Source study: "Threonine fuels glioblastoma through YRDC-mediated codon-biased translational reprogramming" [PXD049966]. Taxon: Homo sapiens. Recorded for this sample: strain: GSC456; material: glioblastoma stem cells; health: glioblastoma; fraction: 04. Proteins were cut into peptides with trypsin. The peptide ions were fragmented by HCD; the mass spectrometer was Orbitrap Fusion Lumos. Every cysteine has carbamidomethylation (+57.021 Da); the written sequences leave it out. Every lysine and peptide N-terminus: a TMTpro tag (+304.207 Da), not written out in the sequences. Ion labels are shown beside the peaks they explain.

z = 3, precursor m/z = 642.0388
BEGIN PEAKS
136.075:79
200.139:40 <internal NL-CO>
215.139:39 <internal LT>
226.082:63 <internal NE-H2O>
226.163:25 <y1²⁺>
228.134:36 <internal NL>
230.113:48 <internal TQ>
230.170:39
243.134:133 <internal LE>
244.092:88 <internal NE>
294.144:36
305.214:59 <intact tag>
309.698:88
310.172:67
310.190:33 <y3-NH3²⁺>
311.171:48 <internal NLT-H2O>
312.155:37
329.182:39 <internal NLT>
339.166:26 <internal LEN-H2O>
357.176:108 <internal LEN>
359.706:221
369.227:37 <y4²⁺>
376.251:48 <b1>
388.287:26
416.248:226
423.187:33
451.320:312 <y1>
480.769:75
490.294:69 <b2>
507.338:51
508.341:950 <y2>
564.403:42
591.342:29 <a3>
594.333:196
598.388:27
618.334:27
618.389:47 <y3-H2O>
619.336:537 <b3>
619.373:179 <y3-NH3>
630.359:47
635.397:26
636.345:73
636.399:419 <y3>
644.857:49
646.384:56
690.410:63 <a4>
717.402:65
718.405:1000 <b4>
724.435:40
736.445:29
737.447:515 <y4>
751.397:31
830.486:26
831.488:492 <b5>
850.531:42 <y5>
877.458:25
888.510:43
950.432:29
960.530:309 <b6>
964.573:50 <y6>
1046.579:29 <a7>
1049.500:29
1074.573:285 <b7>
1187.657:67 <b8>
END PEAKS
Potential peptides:
* ANEVLENLTQGK	99%
Mods: only the fixed ones
Formula: C71[13C]14H144N18[15N]4O27
Calculated mass: 1923.0922 Da
Backbone bonds with an ion: 11 of 11
Source protein: Trafficking protein particle complex subunit 11 (TRAPPC11, Q7Z392)
Organism: Homo sapiens